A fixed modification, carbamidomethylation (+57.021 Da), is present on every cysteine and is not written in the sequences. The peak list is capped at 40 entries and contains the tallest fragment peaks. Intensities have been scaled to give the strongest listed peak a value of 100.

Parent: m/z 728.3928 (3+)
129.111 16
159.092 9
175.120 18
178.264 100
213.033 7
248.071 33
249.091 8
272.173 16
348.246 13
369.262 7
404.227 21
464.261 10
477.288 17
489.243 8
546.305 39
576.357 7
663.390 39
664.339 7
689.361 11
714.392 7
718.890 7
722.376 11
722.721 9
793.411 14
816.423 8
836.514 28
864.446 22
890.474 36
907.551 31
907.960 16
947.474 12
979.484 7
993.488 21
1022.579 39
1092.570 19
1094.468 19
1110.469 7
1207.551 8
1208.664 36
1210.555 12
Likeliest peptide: IVRPARPGEDLYSPLDQTR [probable, 90%]
Elemental formula: C95H155N29O30
Taxon: Rhizobium etli
Peptide ends: one end was not made by the enzyme
Order not shown by the fragments: I1-R3, P4-D10, S13-D16, Q17-T18
Assigned peaks:
y1 175.120
b3 369.262
y3 404.227
b10^2+ 546.305
b13-H2O^2+ 718.890
p-NH3^3+ 722.721
y7 816.423
b16^2+ 890.474
y16^2+ 907.960
y8 979.484
y9 1092.570

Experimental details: The sample comes from Rhizobium etli CFN 42. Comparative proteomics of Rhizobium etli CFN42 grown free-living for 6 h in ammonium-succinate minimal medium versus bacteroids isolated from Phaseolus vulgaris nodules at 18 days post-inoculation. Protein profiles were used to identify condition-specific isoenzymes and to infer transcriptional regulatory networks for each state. The sample: strain: CFN42; material: bacteroids from root nodules; setting: symbiosis with Phaseolus vulgaris; time: 18 days post-inoculation. Peptides were generated by digestion with trypsin. MS2 spectra: HCD, acquired on LTQ.